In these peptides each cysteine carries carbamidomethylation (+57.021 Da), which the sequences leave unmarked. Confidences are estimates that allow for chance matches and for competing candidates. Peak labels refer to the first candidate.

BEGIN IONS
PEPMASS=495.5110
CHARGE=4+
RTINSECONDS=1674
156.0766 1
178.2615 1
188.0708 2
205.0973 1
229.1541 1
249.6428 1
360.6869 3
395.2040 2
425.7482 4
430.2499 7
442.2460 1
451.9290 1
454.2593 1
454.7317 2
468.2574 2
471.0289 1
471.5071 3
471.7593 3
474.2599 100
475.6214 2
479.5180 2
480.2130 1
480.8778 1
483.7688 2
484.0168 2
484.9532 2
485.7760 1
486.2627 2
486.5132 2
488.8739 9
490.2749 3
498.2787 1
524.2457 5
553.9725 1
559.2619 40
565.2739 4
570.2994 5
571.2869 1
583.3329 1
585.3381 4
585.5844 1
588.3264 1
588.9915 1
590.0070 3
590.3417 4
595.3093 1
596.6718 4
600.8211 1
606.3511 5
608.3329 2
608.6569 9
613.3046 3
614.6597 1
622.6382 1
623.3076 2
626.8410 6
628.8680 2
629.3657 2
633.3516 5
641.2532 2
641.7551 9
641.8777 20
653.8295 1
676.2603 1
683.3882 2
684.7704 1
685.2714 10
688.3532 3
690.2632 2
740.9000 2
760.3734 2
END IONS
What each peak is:
m/z 156.0766: y1
m/z 583.3329: y5
m/z 425.7482: y8^2+
m/z 490.2749: y9^2+
m/z 474.2599: y13^3+
m/z 559.2619: b4
m/z 565.2739: b9^2+
m/z 608.6569: b16^3+
Best candidate: WRTDVRGEEPGLTRVAH
Certainty: 80%
Observed mass: 1978.015 Da

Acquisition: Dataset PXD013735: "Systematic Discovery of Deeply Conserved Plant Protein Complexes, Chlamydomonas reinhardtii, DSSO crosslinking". Organism(s): Chlamydomonas reinhardtii. Sample details: run type: fraction series; strain: UTEX 90; material: whole-cell native extract; treatment: DSSO crosslinking (0.5 mM, 1 hour); extract: size exclusion chromatography fraction of native extract; fraction: SEC fraction 14. The enzyme used for digestion was chymotrypsin. Mass spectrometer Orbitrap Fusion Lumos, fragmentation CID.